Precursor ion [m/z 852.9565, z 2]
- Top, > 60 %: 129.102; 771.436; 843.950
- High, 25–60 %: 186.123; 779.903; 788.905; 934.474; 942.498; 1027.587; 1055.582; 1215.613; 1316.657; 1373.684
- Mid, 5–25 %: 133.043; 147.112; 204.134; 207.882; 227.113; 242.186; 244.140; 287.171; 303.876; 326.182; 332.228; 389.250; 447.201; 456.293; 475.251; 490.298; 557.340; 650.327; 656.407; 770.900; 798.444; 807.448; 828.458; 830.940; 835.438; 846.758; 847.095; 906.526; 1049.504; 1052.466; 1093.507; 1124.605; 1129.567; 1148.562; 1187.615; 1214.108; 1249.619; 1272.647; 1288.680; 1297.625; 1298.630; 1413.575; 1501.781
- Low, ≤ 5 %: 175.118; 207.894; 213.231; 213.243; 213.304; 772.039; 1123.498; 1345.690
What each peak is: y1 147.112 | y2 204.134 | y3 332.228 | y4 389.250 | y5 490.298 | y6 650.327 | y9 934.474 | y10 1049.504 | y11 1148.562 | y12 1249.619 | b2 244.140 | b4 456.293 | b5 557.340 | b6 656.407 | b7 771.436 | b8 828.458 | b9 942.498 | b10 1055.582 | b11 1215.613 | b12 1316.657 | b13 1373.684 | b14 1501.781 | b15++ 779.903 | y1-H2O 129.102 | y2-H2O 186.123 | b2-NH3 227.113 | b3-NH3 326.182 | b15-H2O++ 770.900 | a10 1027.587 | a11 1187.615 | a13 1345.690 | precursor-H2O++ 843.950 | internal-TGK 287.171 | internal-C(cam)TGK 447.201 | Imm-C(cam) 133.043
Top candidate: SRVITVDGNIC(cam)TGKGK (0.99)
Mods: carbamidomethylation on C11 | Calculated mass: 1703.8989 Da | Intensity explained: 76% | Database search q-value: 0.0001 | Neutral mass: 1703.898 Da | Residues the ladder does not order: S1-R2, V3-I4

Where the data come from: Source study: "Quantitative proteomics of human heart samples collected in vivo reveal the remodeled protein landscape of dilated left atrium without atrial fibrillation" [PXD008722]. This sample is of Homo sapiens origin. Experimental condition: material: right atrium biopsy; clinical group: mitral valve regurgitation; fraction: 2. The proteins were cleaved with trypsin. Instrument = Q Exactive; fragmentation = HCD.